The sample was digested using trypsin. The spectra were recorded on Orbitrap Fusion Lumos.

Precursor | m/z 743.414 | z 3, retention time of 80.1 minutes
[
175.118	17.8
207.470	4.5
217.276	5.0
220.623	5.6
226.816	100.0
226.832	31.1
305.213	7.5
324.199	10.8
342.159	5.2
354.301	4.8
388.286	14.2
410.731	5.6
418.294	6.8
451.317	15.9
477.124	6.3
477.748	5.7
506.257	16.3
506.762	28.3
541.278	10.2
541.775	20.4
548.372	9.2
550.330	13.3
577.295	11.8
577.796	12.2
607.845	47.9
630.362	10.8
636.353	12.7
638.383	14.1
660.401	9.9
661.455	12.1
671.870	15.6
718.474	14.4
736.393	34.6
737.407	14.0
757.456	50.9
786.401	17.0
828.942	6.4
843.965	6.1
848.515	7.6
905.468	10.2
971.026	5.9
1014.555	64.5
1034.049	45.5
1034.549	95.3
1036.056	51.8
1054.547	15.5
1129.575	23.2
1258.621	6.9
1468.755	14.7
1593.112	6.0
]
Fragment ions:
m/z 175.118: y1
m/z 660.401: y6
m/z 757.456: y7
m/z 1014.555: y10
m/z 1129.575: y11
m/z 1258.621: y12
m/z 1468.755: y14
m/z 324.199: b2²⁺
m/z 550.330: b6²⁺
m/z 607.845: b7²⁺
m/z 636.353: b8²⁺
m/z 671.870: b9²⁺
m/z 736.393: b10²⁺
m/z 971.026: b15²⁺
m/z 630.362: b2-NH3
m/z 905.468: b14-H2O²⁺
m/z 737.407: precursor-H2O³⁺
m/z 305.213: tag ion
Plausible peptides:
1. [+304.2071]-WRLPIEN[+0.9840]GAEPSATLIR (0.99)
Modified residues: a TMTpro tag on the N-terminus and deamidation on N7
Monoisotopic mass: 2227.2286 Da
Bond coverage: 11 of 16
Source protein: Putative lipoprotein (Bd2031, Q6MLH9)
Organism: Bdellovibrio bacteriovorus
Measured neutral mass: 2227.220 Da